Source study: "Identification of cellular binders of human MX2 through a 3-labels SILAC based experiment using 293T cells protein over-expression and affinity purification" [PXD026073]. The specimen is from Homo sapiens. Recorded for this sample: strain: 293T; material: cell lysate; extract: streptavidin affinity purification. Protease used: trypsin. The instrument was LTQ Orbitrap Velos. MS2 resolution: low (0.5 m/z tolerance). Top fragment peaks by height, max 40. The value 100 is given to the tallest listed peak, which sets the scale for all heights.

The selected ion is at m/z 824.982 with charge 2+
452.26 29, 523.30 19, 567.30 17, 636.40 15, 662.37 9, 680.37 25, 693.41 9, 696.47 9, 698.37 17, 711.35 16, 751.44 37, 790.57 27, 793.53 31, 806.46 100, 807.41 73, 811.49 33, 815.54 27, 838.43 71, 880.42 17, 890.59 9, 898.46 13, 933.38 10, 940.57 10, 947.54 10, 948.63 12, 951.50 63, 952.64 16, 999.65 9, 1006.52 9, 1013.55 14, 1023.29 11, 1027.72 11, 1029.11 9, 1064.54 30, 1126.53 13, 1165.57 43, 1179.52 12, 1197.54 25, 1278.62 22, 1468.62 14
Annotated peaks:
| m/z | ion |
|---|---|
| 452.26 | y4 |
| 523.30 | y5 |
| 636.40 | y6 |
| 751.44 | y7 |
| 838.43 | y8 |
| 951.50 | y9 |
| 1064.54 | y10 |
| 1165.57 | y11 |
| 1278.62 | y12 |
| 696.47 | y13(2+) |
| 698.37 | b7 |
| 811.49 | b8 |
| 898.46 | b9 |
| 1013.55 | b10 |
| 1126.53 | b11 |
| 1197.54 | b12 |
| 567.30 | b6-H2O |
| 680.37 | b7-H2O |
| 793.53 | b8-H2O |
| 880.42 | b9-H2O |
| 952.64 | y9 iso1 |
Leading candidate: EGAILTLLSDIASALR(+6.02) 99%
Molecular formula: C66[13C]6H127N19O24; Intensity explained: 59%; Protein's organism: Homo sapiens; Order not shown by the fragments: E1-A3, S13-R16